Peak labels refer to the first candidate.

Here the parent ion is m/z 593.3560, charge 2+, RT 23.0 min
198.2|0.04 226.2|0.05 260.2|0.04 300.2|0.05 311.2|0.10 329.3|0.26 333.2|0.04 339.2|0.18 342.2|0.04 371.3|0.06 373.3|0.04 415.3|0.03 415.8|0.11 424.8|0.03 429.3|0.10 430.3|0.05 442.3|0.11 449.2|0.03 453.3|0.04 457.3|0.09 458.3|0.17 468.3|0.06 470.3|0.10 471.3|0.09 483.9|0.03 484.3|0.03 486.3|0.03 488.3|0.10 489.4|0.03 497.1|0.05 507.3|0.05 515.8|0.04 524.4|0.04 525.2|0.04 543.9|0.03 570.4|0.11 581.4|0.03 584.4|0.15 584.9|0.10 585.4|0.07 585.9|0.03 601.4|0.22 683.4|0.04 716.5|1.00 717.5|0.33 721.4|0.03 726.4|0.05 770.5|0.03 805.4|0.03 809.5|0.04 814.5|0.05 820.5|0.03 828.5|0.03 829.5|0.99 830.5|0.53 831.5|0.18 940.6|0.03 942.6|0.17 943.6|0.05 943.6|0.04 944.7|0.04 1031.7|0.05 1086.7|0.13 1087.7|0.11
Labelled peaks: 226.2 (b3-18), 260.2 (y2), 329.3 (a4), 339.2 (b4-18), 373.3 (y3), 415.3 (y7^2+), 442.3 (a5), 470.3 (b5), 488.3 (y4), 489.4 (y4 M+1), 543.9 (y10^2+), 601.4 (y5), 716.5 (y6), 717.5 (y6 M+1), 829.5 (y7), 830.5 (y7 M+1), 942.6 (y8), 943.6 (y8 M+1), 1086.7 (y10), 1087.7 (y10 M+1)
Candidate sequences:
1. VGSIIDIDLLK	very high, 99%
Calculated monoisotopic mass: 1184.7016 Da; Precursor error: -3.5 ppm; Matched intensity: 64%; Bond coverage: 8 of 10; Protein match: Carboxypeptidase S (CPS1, P27614); Species: Saccharomyces cerevisiae; Order not fixed by the main ion series: G2-S3, L10-K11

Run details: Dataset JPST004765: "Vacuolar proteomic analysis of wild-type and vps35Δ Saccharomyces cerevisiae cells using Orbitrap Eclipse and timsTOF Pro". Taxon: Saccharomyces cerevisiae. Experimental condition: strain: BY4741; material: isolated vacuoles; genotype: wild type; time: stationary phase. The digestion used trypsin. MS2 resolution: low (0.5 m/z tolerance).